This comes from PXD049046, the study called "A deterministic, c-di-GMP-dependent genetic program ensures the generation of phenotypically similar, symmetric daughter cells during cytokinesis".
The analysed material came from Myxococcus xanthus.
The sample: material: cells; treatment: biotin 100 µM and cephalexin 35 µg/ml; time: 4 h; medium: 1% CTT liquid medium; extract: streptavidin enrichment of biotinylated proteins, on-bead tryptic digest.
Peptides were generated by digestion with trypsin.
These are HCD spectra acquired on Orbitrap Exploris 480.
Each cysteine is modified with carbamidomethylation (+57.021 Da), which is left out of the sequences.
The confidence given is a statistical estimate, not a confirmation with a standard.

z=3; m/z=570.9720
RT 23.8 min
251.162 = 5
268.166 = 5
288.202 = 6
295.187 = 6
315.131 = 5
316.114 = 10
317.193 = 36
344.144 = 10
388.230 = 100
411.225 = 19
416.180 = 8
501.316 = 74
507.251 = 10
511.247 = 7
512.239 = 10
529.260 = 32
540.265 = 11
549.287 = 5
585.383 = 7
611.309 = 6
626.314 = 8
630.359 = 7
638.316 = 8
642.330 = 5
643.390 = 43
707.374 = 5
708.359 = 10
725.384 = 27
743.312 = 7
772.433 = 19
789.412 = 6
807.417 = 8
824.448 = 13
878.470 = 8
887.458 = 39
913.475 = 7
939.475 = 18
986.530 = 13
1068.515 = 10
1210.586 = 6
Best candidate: LTANEPVVDEAALAAAR
Estimated probability: 0.99
Competing matches: nothing close
Chemical formula: C73H123N21O26
Precursor error: -0.4 ppm
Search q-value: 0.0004
Neutral mass: 1709.894 Da
Peak labels: 388.230 = y4; 501.316 = y5; 643.390 = y7; 887.458 = y9; 317.193 = y3; 529.260 = b5; 725.384 = b7; 411.225 = internal PVVD; 772.433 = y8; 939.475 = b9; 986.530 = y10; 824.448 = b8; 540.265 = internal PVVDE; 316.114 = internal DEA; 1068.515 = b10; 344.144 = internal VDE; 708.359 = b7-NH3; 512.239 = b5-NH3; 626.314 = b6; 807.417 = b8-NH3; 416.180 = internal TANE; 511.247 = b5-H2O; 1210.586 = b12; 707.374 = b7-H2O; 268.166 = b3-H2O; 251.162 = y5²⁺; 315.131 = internal ANE